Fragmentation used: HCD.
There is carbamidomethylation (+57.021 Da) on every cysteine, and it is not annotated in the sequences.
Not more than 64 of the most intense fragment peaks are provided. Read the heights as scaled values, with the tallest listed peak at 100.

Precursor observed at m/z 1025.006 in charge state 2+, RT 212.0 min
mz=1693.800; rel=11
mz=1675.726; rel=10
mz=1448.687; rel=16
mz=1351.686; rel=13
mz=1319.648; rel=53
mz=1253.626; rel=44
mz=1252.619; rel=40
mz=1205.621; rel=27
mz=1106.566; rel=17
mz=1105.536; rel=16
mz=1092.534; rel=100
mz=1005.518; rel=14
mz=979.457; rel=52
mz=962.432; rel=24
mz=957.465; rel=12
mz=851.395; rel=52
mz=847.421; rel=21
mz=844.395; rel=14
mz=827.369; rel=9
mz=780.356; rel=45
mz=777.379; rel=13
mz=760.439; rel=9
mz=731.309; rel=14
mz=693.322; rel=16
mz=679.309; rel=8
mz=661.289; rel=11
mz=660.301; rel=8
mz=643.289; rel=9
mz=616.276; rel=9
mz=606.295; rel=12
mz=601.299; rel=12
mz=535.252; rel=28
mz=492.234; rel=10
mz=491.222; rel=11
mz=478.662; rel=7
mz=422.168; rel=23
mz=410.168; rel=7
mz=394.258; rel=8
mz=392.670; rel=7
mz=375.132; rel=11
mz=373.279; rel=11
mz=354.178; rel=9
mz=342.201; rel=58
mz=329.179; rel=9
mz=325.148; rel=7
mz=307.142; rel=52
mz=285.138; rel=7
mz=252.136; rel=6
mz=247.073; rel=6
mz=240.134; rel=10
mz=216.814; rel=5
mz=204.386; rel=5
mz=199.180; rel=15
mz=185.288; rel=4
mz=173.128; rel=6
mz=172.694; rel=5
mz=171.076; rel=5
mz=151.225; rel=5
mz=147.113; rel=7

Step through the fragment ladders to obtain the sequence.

Precursor (2+) at m/z 1025.006: neutral mass 2047.997 Da.

The y ladder begins at 19.018 (water plus a proton) and is read from the C-terminus:
y1 147.113: +128.095 = K
y2 307.142: +160.029 = C(+57.02)
y3 422.168: +115.026 = D
y4 535.252: +113.084 = L/I
y5 606.295: +71.043 = A
y6 693.322: +87.027 = S
y7 780.356: +87.034 = S
y8 851.395: +71.039 = A
y9 979.457: +128.062 = Q
y10 1092.534: +113.077 = L/I
y11 1205.621: +113.087 = L/I
y12 1319.648: +114.027 = N
y13 1448.687: +129.039 = E
MH+ exceeds the last y ion by 600.32, corresponding to an open gap

b ladder from the N-terminus, baseline proton = 1.007:
b(n) 342.201: +341.194 = an open gap
b(n) 601.299: +259.098 = a gap that could be C(+57.02) + V, or M + Q
b(n) 844.395: +243.096 = a gap that could be D + Q, or E + N, or G + W
b(n) 957.465: +113.070 = L/I

Combined: <341.194><259.098>ENLLQASSALDCK. These steps give only the mass of each gap. L stands for leucine or isoleucine, which have the same mass.

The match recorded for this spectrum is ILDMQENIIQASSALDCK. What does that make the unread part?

341.194 Da is ILD, whose residues add up to 341.195.
259.098 Da is MQ, whose residues add up to 259.099.
The peptide's calculated mass is 2047.992 Da.

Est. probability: 0.99
Ions assigned: 147.113 (y1), 199.180 (a2), 247.073 (DM internal), 307.142 (y2), 342.201 (b3), 375.132 (DMQ internal), 422.168 (y3), 535.252 (y4), 601.299 (b5), 606.295 (y5), 693.322 (y6), 780.356 (y7), 827.369 (b7-NH3), 844.395 (b7), 851.395 (y8), 957.465 (b8), 962.432 (y9-NH3), 979.457 (y9), 1092.534 (y10), 1205.621 (y11), 1252.619 (b11-NH3), 1253.626 (b11-NH3 isotope), 1319.648 (y12), 1448.687 (y13)